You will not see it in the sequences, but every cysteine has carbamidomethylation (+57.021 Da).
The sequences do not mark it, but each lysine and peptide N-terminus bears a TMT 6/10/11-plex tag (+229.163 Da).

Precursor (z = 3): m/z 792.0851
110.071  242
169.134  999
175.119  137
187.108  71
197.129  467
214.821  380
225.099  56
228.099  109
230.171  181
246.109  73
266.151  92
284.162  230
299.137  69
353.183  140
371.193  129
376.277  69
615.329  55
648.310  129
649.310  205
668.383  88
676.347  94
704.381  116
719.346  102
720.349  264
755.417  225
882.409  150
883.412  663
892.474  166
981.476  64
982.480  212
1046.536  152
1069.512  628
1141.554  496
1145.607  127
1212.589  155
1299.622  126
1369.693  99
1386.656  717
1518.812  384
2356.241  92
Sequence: TSSAQVEGGVHSLHSYEK (strong, 90%)
PTMs: only the fixed ones
Theoretical neutral mass: 2373.2330 Da
Intensity explained: 18%
Backbone bonds with an ion: 8 of 17
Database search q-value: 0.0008
Protein: Inosine-5'-monophosphate dehydrogenase 2 (IMPDH2, P12268)
Protein positions: 494-511
Organism: Homo sapiens
Neutral mass: 2373.233 Da
Labelled peaks: y1 (376.277); y3 (668.383); y4 (755.417); y5 (892.474); y8(2+) (615.329); b5 (704.381); b9 (1046.536); b10 (1145.607); b12 (1369.693); b12-18(2+) (676.347); immonium H (110.071); whole tag (230.171)

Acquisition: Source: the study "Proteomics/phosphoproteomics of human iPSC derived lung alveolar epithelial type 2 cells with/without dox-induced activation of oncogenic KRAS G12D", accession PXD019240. Origin (species): Homo sapiens. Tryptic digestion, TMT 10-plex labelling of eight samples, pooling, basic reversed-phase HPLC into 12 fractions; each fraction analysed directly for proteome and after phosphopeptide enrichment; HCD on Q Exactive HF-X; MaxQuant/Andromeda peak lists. Sample details: strain: iPSC line with NKX2-1 GFP and SFTPC tdTomato reporters; material: iPSC-derived alveolar epithelial type 2 cells; genotype: doxycycline-inducible KRAS G12D in AAVS1; extract: whole proteome; tmt mix: doxycycline vs vehicle. Protein digestion was performed with trypsin. The peptides were measured on Q Exactive HF-X. Fragment m/z values are singly charged equivalents where a charge could be assigned, and as recorded otherwise.